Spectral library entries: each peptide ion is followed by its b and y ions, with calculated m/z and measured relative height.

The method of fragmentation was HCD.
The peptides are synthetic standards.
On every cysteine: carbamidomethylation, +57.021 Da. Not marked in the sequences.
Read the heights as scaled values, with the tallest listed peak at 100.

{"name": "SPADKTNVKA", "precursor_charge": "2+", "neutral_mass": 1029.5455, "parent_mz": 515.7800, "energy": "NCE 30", "mass": [185.092, 218.150, 256.129, 371.156, 423.738, 431.261, 471.256, 472.264, 499.251, 532.309, 600.299, 660.404, 714.342, 775.431, 813.410, 846.468], "relInt": [41, 53, 18, 18, 18, 6, 65, 100, 12, 12, 6, 18, 18, 35, 94, 47], "assignment": ["b(2)", "y(2)", "b(3)", "b(4)", "y(8) 2+", "y(4)", "b(9) 2+", "y(9) 2+", "b(5)", "y(5)", "b(6)", "y(6)", "b(7)", "y(7)", "b(8)", "y(8)"]}

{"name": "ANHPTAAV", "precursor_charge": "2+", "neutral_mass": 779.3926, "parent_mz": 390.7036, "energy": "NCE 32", "mass": [118.086, 186.087, 189.123, 323.146, 420.199, 521.247, 592.284, 663.321], "relInt": [100, 2, 29, 91, 5, 16, 45, 28], "assignment": ["y(1)", "b(2)", "y(2)", "b(3)", "b(4)", "b(5)", "b(6)", "b(7)"]}

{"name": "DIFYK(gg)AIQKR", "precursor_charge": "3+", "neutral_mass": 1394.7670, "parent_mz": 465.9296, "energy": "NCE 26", "mass": [175.119, 229.118, 376.187, 429.269, 431.272, 510.801, 544.357, 584.335, 615.394, 640.877, 857.532], "relInt": [1, 9, 1, 9, 3, 24, 2, 100, 6, 2, 2], "assignment": ["y(1)", "b(2)", "b(3)", "y(6) 2+", "y(3)", "y(7) 2+", "y(4)", "y(8) 2+", "y(5)", "y(9) 2+", "y(6)"]}

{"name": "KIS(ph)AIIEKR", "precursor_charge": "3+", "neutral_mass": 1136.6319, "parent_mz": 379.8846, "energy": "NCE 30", "mass": [175.119, 242.186, 273.174, 303.214, 432.257, 480.222, 545.341, 593.306, 658.425], "relInt": [44, 7, 18, 57, 100, 4, 77, 8, 7], "assignment": ["y(1)", "b(2)", "y(4) 2+", "y(2)", "y(3)", "b(4)", "y(4)", "b(5)", "y(5)"]}

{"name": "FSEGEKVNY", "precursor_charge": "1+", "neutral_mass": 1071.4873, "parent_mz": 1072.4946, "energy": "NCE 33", "mass": [182.081, 235.108, 296.124, 364.150, 395.193, 421.172, 523.287, 550.214, 652.330, 678.309, 709.352, 777.378, 838.394, 891.421, 925.426], "relInt": [1, 14, 7, 7, 2, 16, 34, 43, 4, 36, 10, 100, 5, 28, 3], "assignment": ["y(1)", "b(2)", "y(2)", "b(3)", "y(3)", "b(4)", "y(4)", "b(5)", "y(5)", "b(6)", "y(6)", "b(7)", "y(7)", "b(8)", "y(8)"]}

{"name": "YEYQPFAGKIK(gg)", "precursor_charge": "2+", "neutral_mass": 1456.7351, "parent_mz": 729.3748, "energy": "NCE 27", "mass": [261.156, 293.113, 374.240, 437.761, 456.177, 502.335, 559.356, 583.322, 584.235, 630.393, 777.462, 874.515, 899.393, 1002.573, 1165.636, 1197.594], "relInt": [7, 40, 5, 10, 14, 2, 12, 1, 10, 9, 6, 100, 2, 3, 5, 2], "assignment": ["y(1)", "b(2)", "y(2)", "y(7) 2+", "b(3)", "y(3)", "y(4)", "y(9) 2+", "b(4)", "y(5)", "y(6)", "y(7)", "b(7)", "y(8)", "y(9)", "b(10)"]}

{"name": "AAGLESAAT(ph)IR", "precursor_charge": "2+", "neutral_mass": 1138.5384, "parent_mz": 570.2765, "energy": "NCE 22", "mass": [143.081, 175.119, 200.103, 288.203, 313.187, 414.187, 442.230, 469.217, 470.729, 499.239, 529.262, 534.758, 540.254, 611.291, 671.336, 698.323, 827.366, 940.450, 997.471], "relInt": [18, 19, 22, 16, 43, 5, 35, 14, 8, 27, 13, 12, 37, 33, 8, 100, 87, 6, 27], "assignment": ["b(2)", "y(1)", "b(3)", "y(2)", "b(4)", "y(7) 2+", "b(5)", "y(3)", "y(8) 2+", "y(9) 2+", "b(6)", "y(10) 2+", "y(4)", "y(5)", "b(8)", "y(6)", "y(7)", "y(8)", "y(9)"]}

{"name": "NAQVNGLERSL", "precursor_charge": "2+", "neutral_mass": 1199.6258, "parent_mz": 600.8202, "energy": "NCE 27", "mass": [132.102, 186.087, 314.146, 375.235, 413.214, 444.251, 504.278, 508.280, 535.273, 543.799, 617.362, 674.383, 788.426, 887.495, 1015.553], "relInt": [9, 20, 63, 7, 19, 4, 19, 11, 11, 30, 9, 35, 100, 91, 39], "assignment": ["y(1)", "b(2)", "b(3)", "y(3)", "b(4)", "y(8) 2+", "y(4)", "y(9) 2+", "b(10) 2+", "y(10) 2+", "y(5)", "y(6)", "y(7)", "y(8)", "y(9)"]}

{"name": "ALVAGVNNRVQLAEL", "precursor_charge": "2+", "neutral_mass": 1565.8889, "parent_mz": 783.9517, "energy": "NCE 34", "mass": [132.102, 185.128, 261.145, 284.197, 332.182, 355.234, 412.255, 445.266, 448.259, 511.324, 561.823, 828.494, 895.511, 942.537, 994.579, 1056.580, 1122.638, 1155.648, 1212.670, 1235.722, 1283.707, 1306.759, 1382.775], "relInt": [6, 100, 5, 44, 3, 6, 10, 1, 1, 2, 3, 3, 8, 5, 5, 20, 13, 7, 33, 4, 32, 6, 8], "assignment": ["y(1)", "b(2)", "y(2)", "b(3)", "y(3)", "b(4)", "b(5)", "y(4)", "b(9) 2+", "b(6)", "b(11) 2+", "y(7)", "b(9)", "y(8)", "b(10)", "y(9)", "b(11)", "y(10)", "y(11)", "b(12)", "y(12)", "b(13)", "y(13)"]}

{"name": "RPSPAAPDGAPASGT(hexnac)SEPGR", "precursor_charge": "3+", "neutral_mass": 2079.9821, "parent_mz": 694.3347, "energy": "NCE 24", "mass": [254.161, 329.193, 425.214, 458.236, 460.733, 509.259, 544.778, 545.268, 580.320, 581.273, 588.294, 616.805, 751.342, 792.400, 849.421, 906.416, 920.458, 993.448, 1064.485, 1088.548, 1161.538], "relInt": [2, 16, 14, 2, 41, 10, 15, 13, 17, 42, 10, 3, 4, 13, 19, 8, 100, 10, 3, 3, 22], "assignment": ["b(2)", "y(3)", "b(9) 2+", "y(4)", "b(10) 2+", "b(11) 2+", "b(12) 2+", "y(5)", "b(6)", "y(10) 2+", "b(13) 2+", "b(14) 2+", "y(14) 2+", "b(8)", "b(9)", "y(7)", "b(10)", "y(8)", "y(9)", "b(12)", "y(10)"]}

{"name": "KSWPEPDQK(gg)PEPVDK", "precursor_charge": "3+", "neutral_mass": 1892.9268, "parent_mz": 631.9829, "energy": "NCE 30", "mass": [147.113, 216.134, 262.140, 342.682, 402.214, 458.261, 463.751, 499.266, 527.780, 585.293, 587.304, 605.796, 628.309, 633.820, 684.356, 718.844, 746.868, 839.907, 840.389, 883.423, 926.494, 968.447, 1054.553, 1169.580, 1210.585, 1266.632], "relInt": [5, 3, 13, 14, 14, 48, 7, 2, 2, 1, 3, 11, 22, 31, 100, 2, 18, 6, 16, 2, 8, 11, 1, 1, 5, 4], "assignment": ["y(1)", "b(2)", "y(2)", "y(6) 2+", "b(3)", "y(4)", "y(7) 2+", "b(4)", "y(8) 2+", "y(9) 2+", "y(5)", "b(9) 2+", "b(5)", "y(10) 2+", "y(6)", "b(11) 2+", "y(12) 2+", "y(13) 2+", "b(7)", "y(14) 2+", "y(7)", "b(8)", "y(8)", "y(9)", "b(9)", "y(10)"]}